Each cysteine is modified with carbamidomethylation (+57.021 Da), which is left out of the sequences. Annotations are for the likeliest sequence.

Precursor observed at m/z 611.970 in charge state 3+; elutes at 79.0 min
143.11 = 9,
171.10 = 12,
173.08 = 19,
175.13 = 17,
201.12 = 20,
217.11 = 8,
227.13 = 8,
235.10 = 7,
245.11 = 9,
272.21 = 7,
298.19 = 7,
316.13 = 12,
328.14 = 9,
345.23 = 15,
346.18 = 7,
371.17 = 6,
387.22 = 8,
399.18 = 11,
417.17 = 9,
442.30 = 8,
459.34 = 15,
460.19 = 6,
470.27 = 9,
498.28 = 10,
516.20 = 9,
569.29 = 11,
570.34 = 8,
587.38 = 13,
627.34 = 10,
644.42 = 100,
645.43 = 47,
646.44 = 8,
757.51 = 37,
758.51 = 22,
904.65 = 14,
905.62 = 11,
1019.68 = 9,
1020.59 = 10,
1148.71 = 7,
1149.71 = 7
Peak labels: a2 or y3(2+) (173.08), y1 (175.13), b2 (201.12), b3-18 (298.19), b3 (316.13), y3 (345.23), b4-18 (399.18), b4 (417.17), y4-17 (442.30), y4 (459.34), y4 iso1 (460.19), b5-18 (498.28), b5 (516.20), b6-18 or y5-18 (569.29), y5 (587.38), y6-17 (627.34), y6 (644.42), y6 iso1 (645.43), y7 (757.51), y7 iso1 (758.51), y8 (904.65), y9 (1019.68), y10 (1148.71)
Possible sequences:
1. AEDTVAVEDFLGQNGLR 99%
Modifications: none | Theoretical neutral mass: 1832.8905 Da | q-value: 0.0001

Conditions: Digestion was done with trypsin. The data were collected using HCD fragmentation. Fragment tolerance: 0.5 m/z.